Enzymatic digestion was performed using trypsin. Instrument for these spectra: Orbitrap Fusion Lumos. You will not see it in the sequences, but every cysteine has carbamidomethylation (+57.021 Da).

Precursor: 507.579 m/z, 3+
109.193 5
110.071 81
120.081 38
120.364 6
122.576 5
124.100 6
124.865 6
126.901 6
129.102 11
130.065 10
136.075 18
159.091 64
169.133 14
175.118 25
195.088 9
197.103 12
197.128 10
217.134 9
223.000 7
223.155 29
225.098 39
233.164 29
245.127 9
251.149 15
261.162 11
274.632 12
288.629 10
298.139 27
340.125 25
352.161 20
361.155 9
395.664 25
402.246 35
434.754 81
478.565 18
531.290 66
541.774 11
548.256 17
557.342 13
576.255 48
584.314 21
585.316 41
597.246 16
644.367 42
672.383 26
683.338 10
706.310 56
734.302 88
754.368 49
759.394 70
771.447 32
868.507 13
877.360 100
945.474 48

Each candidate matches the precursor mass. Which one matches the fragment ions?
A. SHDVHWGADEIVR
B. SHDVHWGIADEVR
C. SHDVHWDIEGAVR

C

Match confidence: 0.99
Ion assignments:
* 110.071 = immonium H
* 159.091 = immonium W
* 175.118 = y(1)
* 197.103 = a(2)
* 225.098 = b(2)
* 288.629 = b(5)^2
* 340.125 = b(3)
* 352.161 = internal HDV
* 402.246 = y(4)
* 531.290 = y(5)
* 541.774 = y(9)^2
* 548.256 = a(5)
* 576.255 = b(5)
* 644.367 = y(6)
* 759.394 = y(7)
* 877.360 = b(7)
* 945.474 = y(8)